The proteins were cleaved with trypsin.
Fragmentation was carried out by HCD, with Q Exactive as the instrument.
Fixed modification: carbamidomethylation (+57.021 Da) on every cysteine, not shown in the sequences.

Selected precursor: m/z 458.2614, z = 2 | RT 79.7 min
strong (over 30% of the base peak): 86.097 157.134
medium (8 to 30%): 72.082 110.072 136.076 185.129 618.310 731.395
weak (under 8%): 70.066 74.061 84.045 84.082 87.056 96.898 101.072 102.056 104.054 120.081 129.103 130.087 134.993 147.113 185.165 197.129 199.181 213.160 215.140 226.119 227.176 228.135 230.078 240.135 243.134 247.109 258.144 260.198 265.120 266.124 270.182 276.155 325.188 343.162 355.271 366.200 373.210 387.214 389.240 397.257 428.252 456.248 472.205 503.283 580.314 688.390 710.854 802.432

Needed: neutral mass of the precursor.
Neutral mass = 2 × (m/z − 1.00728) = 914.508 Da.

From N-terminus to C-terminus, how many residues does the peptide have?
Residues: 8.

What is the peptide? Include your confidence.
1. LAIDNLEK, 99%

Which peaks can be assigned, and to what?
84.045: Imm-E-H2O
84.082: Imm-K-NH3
86.097: Imm-L/I
87.056: Imm-N
102.056: Imm-E
129.103: y1-H2O+
130.087: y1-NH3+
147.113: y1+
157.134: a2+
185.129: b2+
215.140: int LE-CO
228.135: int NL
230.078: int DN
243.134: int LE
258.144: y2-H2O+
276.155: y2+
343.162: int IDN
366.200: y6++
389.240: y3+
456.248: int IDNL
472.205: int DNLE
503.283: y4+
618.310: y5+
731.395: y6+
802.432: y7+

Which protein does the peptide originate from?
Vesicle transport protein SEC20 (Bnip1, Q6QD59), residues 104 to 111.

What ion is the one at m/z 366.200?
The peak at m/z 366.200 is y6++: the last 6 residues (IDNLEK), charge 2+.

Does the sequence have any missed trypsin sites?
There are none.